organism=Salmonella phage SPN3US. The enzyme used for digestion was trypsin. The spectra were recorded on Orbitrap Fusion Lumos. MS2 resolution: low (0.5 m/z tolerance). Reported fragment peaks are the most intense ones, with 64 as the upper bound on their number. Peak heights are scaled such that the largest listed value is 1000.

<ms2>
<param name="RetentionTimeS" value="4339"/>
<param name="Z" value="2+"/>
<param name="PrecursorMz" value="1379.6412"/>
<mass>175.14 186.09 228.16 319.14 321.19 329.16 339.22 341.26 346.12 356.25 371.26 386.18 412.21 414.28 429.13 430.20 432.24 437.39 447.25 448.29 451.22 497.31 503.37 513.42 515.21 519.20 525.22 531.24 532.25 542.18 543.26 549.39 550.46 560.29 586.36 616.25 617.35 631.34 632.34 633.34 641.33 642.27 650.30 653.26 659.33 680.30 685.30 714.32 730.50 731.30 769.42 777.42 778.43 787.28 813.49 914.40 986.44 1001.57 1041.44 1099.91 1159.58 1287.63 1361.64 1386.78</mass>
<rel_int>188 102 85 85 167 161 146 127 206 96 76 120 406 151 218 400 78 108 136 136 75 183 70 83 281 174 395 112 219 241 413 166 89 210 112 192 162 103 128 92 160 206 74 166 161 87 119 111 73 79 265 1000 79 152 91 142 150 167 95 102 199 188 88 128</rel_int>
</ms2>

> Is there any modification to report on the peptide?
Yes. Modification(s): carbamidomethylation on C3 and carbamidomethylation on C23.

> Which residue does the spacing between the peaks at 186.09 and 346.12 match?
The residue mass of cysteine (C) with carbamidomethylation is 160.03, which matches the gap of 160.03.

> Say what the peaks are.
175.14  y1 +R
448.29  y3 +C[Carbamidomethyl]L
549.39  y4 +T
680.30  y5 +M
777.42  y6 +P
914.40  y7 +H
1001.57  y8 +S
1159.58  y10 +GT
1287.63  y12 +GA
1386.78  y13 +V
986.44  y18^2
186.09  b2 +QG
346.12  b3 +C[Carbamidomethyl]
447.25  b4 +T
560.29  b5 +I
659.33  b6 +V
787.28  b7 +Q
329.16  b3-NH3
429.13  b4-H2O
542.18  b5-H2O
543.26  b5-NH3
641.33  b6-H2O
642.27  b6-NH3
769.42  b7-H2O
631.34  a6
430.20  b4-NH3 or y3-H2O
532.25  a5 or y4-NH3
778.43  y6+i

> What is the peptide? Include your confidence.
- QGC[Carbamidomethyl]TIVQPLDMEVGAGTSHPMTC[Carbamidomethyl]LR, almost certain

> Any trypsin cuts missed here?
Zero.